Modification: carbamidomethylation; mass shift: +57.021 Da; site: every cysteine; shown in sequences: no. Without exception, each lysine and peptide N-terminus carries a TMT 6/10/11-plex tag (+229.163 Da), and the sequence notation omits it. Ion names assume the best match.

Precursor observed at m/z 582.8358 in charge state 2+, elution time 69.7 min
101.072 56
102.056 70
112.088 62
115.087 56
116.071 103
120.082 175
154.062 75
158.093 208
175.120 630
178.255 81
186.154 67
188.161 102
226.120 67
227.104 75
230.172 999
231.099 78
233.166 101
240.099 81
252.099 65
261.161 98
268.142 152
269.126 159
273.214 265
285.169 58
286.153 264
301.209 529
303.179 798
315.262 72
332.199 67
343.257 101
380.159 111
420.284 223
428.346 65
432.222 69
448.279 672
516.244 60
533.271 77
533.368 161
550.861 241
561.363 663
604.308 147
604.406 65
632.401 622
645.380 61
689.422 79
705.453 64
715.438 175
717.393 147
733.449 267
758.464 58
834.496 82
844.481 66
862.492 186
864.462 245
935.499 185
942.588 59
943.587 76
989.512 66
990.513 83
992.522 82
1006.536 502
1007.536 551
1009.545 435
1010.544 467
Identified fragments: y1 at 175.120 | y2 at 303.179 | y3 at 432.222 | y4 at 533.271 | y5 at 604.308 | y6 at 717.393 | y7 at 864.462 | b1 at 301.209 | b2 at 448.279 | b3 at 561.363 | b4 at 632.401 | b5 at 733.449 | b6 at 862.492 | y1-NH3 at 158.093 | y2-H2O at 285.169 | y2-NH3 at 286.153 | y4-NH3 at 516.244 | b5-H2O at 715.438 | b6-H2O at 844.481 | a1 at 273.214 | a2 at 420.284 | a3 at 533.368 | a4 at 604.406 | a5 at 705.453 | a6 at 834.496 | int. TE at 231.099 | int. FL-CO at 233.166 | int. FL at 261.161 | int. FLA at 332.199 | Imm-Q at 101.072 | Imm-E at 102.056 | Imm-R-NH3 at 112.088 | Imm-F at 120.082 | cleaved tag at 230.172
Best hit: AFLATEQR
Confidence: 99%
Runners-up: none close
PTMs: only the fixed ones; Elemental formula: C49[13C]4H86N13[15N]O15; Intensity explained: 66%; Backbone bonds with an ion: 7 of 7; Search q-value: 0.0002; From protein: Formamidopyrimidine-DNA glycosylase (Dhaf_0761, B8FW39); Position in protein: 161-168; Organism: Desulfitobacterium hafniense; Neutral mass: 1163.657 Da; Order not fixed by the main ion series: none

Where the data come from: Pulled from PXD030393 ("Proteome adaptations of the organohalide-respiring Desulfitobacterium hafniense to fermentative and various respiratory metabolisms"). Species: Desulfitobacterium hafniense DCB-2. Recorded for this sample: strain: DCB-2; material: cells; extract: OFF-Gel peptide fraction; fraction: 07. The protease here was trypsin. MS2 spectra: HCD, acquired on Orbitrap Fusion Lumos.